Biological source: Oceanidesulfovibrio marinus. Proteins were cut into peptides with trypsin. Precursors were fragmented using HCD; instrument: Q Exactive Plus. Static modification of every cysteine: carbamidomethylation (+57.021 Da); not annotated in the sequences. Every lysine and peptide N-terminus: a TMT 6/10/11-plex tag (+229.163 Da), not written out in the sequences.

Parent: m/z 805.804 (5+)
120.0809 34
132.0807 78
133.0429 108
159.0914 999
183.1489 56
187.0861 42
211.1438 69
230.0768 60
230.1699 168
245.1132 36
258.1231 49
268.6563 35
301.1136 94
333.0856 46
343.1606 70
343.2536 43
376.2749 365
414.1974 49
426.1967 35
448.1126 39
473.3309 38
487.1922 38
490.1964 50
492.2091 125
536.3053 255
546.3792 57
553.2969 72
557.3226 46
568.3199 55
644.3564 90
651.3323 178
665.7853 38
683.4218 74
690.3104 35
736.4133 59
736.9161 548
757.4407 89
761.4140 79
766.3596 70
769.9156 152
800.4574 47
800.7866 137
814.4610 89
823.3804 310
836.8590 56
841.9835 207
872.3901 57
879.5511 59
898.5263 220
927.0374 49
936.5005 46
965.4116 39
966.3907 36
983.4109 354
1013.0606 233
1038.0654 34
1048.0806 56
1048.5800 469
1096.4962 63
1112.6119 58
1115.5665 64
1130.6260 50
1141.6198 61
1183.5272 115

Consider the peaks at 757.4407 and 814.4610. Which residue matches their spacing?
Subtraction gives 57.0203, which matches the residue mass of glycine (G) (57.0215).

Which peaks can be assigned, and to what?
  376.27 y1
  536.31 y2
  268.66 y2 2+
  651.33 y3
  766.36 y4
  823.38 y5
  983.41 y6
  492.21 y6 2+
  1096.50 y7
  1183.53 y8
  665.79 y9 2+
  836.86 y13 2+
  965.41 y15 2+
  557.32 b3
  644.36 b4
  757.44 b5
  814.46 b6
  1115.57 b8
  736.92 b9 2+
  841.98 b11 2+
  898.53 b12 2+
  927.04 b13 2+
  1013.06 b15 2+
  1048.58 b16 2+
  1141.62 b17 2+
  966.39 y6-NH3
  183.15 PI-CO internal
  211.14 PI internal
  230.08 GGD internal
  258.12 AW internal
  301.11 GGDA internal
  333.09 CGD internal
  343.16 IGGD internal
  448.11 CGDD internal
  553.30 PIIGGD internal
  133.04 immonium C(cam)
  159.09 immonium W
  230.17 whole tag

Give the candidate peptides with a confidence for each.
QAQSLGWDKPIIGGDAWAGGDLM[+15.9949]SLCGDDCK, very high

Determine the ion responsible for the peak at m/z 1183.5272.
That's y8 at m/z 1183.5272, in other words the last 8 residues (SLCGDDCK), charge 1+.

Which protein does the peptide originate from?
ABC transporter substrate-binding protein (DQK91_13695, A0A6P1ZF97), residues 240 to 270.

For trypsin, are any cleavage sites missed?
Zero missed sites.